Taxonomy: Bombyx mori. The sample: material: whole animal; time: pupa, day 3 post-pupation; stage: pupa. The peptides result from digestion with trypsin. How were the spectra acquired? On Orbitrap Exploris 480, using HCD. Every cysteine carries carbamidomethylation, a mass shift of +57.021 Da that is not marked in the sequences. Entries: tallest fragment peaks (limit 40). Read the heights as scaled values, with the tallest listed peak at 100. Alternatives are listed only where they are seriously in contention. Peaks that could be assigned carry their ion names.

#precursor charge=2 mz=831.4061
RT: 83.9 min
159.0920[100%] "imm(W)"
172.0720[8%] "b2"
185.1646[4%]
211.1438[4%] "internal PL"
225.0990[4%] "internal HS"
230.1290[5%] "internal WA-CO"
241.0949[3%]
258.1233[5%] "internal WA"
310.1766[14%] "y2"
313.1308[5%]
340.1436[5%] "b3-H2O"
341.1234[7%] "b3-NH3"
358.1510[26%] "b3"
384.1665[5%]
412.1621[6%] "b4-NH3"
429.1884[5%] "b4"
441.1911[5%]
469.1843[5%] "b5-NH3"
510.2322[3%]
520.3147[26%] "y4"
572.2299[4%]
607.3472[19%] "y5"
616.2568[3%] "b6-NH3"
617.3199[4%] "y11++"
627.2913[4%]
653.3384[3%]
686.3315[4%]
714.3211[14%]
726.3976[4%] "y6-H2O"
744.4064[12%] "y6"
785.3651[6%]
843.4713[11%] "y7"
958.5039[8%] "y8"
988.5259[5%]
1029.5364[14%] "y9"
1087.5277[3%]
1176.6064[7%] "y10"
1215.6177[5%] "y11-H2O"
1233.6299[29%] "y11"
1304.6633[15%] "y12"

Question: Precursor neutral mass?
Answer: 1660.798 Da, obtained as 2 × (m/z − 1.00728).

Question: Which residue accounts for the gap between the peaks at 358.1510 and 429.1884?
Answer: The separation is 71.0374, consistent with alanine (A) at residue mass 71.0371.

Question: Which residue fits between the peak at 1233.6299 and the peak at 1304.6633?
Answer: Spacing 71.0334 -> alanine (A), residue mass 71.0371.

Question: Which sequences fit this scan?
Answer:
* GNWAGFADVHSPLYK, 99%

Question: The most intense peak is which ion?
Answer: m/z 159.0920, ion imm(W), the immonium ion of tryptophan.

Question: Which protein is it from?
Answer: chitinase (chiB4, Q8WR52), residues 221 to 235; the same sequence is also encoded elsewhere (other genes: 3).

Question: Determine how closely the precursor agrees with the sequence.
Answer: That is an error of -1.3 ppm, since the calculated m/z is 831.4072.

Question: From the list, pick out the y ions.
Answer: y2, y4, y5, y6, y7, y8, y9, y10, y11 and y12.